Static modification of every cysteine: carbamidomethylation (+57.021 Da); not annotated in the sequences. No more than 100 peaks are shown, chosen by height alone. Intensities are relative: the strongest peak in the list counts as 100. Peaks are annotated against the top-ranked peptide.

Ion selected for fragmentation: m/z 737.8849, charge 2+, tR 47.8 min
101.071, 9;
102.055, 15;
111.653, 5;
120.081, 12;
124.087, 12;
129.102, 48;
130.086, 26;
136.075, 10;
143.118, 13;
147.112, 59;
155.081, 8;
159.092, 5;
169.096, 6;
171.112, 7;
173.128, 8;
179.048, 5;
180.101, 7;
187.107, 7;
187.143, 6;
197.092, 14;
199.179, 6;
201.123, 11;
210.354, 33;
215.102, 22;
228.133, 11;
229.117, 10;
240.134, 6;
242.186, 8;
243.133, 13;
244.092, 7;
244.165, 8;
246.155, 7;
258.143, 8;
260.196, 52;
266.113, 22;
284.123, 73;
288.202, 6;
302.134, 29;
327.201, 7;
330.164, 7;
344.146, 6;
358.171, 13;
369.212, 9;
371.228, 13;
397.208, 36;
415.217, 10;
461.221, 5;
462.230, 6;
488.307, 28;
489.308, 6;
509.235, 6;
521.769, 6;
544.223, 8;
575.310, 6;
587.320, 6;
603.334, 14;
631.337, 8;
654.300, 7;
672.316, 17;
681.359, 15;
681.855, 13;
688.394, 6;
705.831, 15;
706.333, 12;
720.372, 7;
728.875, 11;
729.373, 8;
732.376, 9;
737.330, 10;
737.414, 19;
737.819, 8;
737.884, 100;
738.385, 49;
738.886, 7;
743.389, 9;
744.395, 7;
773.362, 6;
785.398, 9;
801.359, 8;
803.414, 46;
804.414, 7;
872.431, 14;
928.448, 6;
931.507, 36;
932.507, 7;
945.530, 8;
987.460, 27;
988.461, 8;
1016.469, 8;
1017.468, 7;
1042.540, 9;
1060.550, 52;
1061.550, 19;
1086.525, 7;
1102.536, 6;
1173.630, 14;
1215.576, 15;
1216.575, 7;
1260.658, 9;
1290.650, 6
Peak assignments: y1 +K 147.112 | y2 +L 260.196 | y4 +VE 488.307 | y5 +D 603.334 | y6 +E 732.376 | y7 +A 803.414 | y8 +K 931.507 | y9 +E 1060.550 | y10 +I 1173.630 | y10(2+) 587.320 | y11 +S 1260.658 | y12(2+) +T 681.359 | b2 +(+42.01)-AT 215.102 | b3 +S 302.134 | b4 +I 415.217 | b7 +EKA 743.389 | b8 +E 872.431 | b9 +D 987.460 | b10 +V 1086.525 | b11 +E 1215.576 | y1-18 129.102 | y1-17 130.086 | y2-18 242.186 | y3-18 371.228 | y7-18 785.398 | y9-18 1042.540 | y9-18(2+) 521.769 | b2-18 197.092 | b3-18 284.123 | b4-18 397.208 | a2 187.107 | precursor-18(2+) 728.875 | precursor(2+) 737.884 | internal-SI-28 173.128 | internal-SI 201.123 | internal-VE 229.117 | internal-EK-18 240.134 | internal-IE 243.133 | internal-EK 258.143 | internal-SIE 330.164 | internal-EDV 344.146 | imm E 102.055 | y4 M+1 489.308 | y12(2+) M+1 681.855 | precursor-18(2+) M+1 729.373 | precursor(2+) M+1 738.385 | precursor(2+) M+2 738.886 | b7 M+1 744.395 | y7 M+1 804.414 | y8 M+1 932.507 | b9 M+1 988.461 | y9 M+1 1061.550 | b11 M+1 1216.575
Peptide: (+42.01)-ATSIEKAEDVELK
Estimated probability: 99%
Formula: C63H107N15O25
Error: -0.7 ppm
Backbone bonds with an ion: 12 of 12
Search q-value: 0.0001
Observed mass: 1473.755 Da

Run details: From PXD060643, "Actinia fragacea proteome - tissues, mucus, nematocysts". Organism of origin: Actinia fragacea. enzyme=trypsin. Acquisition was done on Q Exactive HF.